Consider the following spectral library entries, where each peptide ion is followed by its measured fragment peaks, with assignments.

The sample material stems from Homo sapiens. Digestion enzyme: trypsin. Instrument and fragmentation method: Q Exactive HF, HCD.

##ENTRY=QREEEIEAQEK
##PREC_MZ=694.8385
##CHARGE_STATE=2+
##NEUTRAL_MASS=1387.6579
- 129.10 (175) = y1-H2O
- 130.09 (156) = y1-NH3
- 147.11 (236) = y1
- 200.10 (84) = int(AQ)
- 209.76 (48)
- 240.13 (69)
- 258.11 (58) = int(QE)
- 258.14 (316) = y2-H2O
- 268.14 (56) = b2-NH3
- 276.16 (272) = y2
- 386.20 (122) = y3-H2O
- 387.19 (127) = y3-NH3
- 393.19 (49) = b6²⁺
- 404.21 (79) = y3
- 449.21 (50) = b7-NH3²⁺
- 457.71 (124) = b7²⁺
- 475.25 (275) = y4
- 493.23 (74) = b8²⁺
- 604.29 (92) = y5
- 672.29 (200) = b5
- 677.32 (165)
- 685.83 (642) = parent-H2O²⁺
- 686.33 (1000) = parent-NH3²⁺
- 717.38 (77) = y6
- 785.38 (157) = b6
- 886.43 (63) = a7
- 896.41 (69) = b7-H2O
- 897.40 (102) = b7-NH3
- 914.42 (351) = b7
- 957.46 (57) = a8
- 967.45 (60) = b8-H2O
- 968.44 (62) = b8-NH3
- 985.46 (238) = b8
- 1085.52 (50) = a9
- 1095.50 (54) = b9-H2O
- 1096.50 (95) = b9-NH3
- 1113.52 (233) = b9
- 1214.56 (51) = a10
- 1225.54 (51) = b10-NH3
- 1242.56 (161) = b10
Certainty: 0.99

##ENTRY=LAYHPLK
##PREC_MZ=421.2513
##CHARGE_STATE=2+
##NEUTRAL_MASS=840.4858
- 120.08 (142)
- 127.09 (94)
- 129.10 (162) = y1-H2O
- 130.09 (109) = y1-NH3
- 136.08 (394) = imm(Y)
- 147.11 (161) = y1
- 155.08 (124)
- 157.13 (200) = a2
- 175.12 (267)
- 185.13 (56) = b2
- 234.15 (259)
- 235.12 (60)
- 251.10 (614)
- 255.15 (133)
- 272.17 (139)
- 301.13 (84)
- 347.23 (86)
- 357.25 (375) = y3
- 363.20 (116)
- 363.70 (759)
- 369.22 (207)
- 371.71 (58)
- 372.17 (133) = int(AYH)
- 385.25 (110)
- 428.29 (57)
- 448.28 (89)
- 476.30 (77) = y4-H2O
- 485.25 (62) = b4
- 498.27 (67)
- 532.28 (139)
- 563.30 (238)
- 571.32 (114)
- 572.32 (292)
- 613.31 (86)
- 616.30 (62)
- 628.34 (363)
- 629.34 (1000)
- 657.37 (105) = y5
- 726.40 (64)
- 728.41 (112) = y6
Certainty: 0.98